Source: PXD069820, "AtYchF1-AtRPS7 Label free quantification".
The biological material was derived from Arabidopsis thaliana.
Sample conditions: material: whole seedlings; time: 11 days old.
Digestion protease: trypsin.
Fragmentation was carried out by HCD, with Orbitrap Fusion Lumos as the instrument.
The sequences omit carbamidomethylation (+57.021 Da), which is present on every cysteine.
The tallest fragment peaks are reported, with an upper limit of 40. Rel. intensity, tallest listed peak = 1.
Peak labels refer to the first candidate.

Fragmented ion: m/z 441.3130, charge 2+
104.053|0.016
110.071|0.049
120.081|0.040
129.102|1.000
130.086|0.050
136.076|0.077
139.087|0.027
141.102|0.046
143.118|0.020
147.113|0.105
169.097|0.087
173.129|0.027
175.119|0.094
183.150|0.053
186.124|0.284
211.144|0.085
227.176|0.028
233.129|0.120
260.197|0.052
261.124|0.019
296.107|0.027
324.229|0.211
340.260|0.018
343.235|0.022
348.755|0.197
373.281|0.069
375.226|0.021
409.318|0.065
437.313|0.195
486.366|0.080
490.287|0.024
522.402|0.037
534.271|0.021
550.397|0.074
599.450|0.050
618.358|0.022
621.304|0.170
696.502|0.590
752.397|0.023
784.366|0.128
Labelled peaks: 147.11 y1, 260.20 y2, 373.28 y3, 486.37 y4, 599.45 y5, 696.50 y6, 348.76 y6^2, 186.12 b2, 129.10 y1-H2O, 130.09 y1-NH3, 169.10 b2-NH3, 324.23 PLL internal, 340.26 LLL internal, 437.31 PLLL internal, 550.40 PLLLL internal
ID: GKPLLLLK
How sure: firm, 99%
Other contenders: nothing close
Formula: C43H80N10O9
Calculated monoisotopic mass: 880.6110 Da
Precursor mass error: +0.5 ppm
Intensity explained: 71%
Cleavages seen: 6 of 7
Neutral mass: 880.611 Da
Stretches of unproven order: G1-K2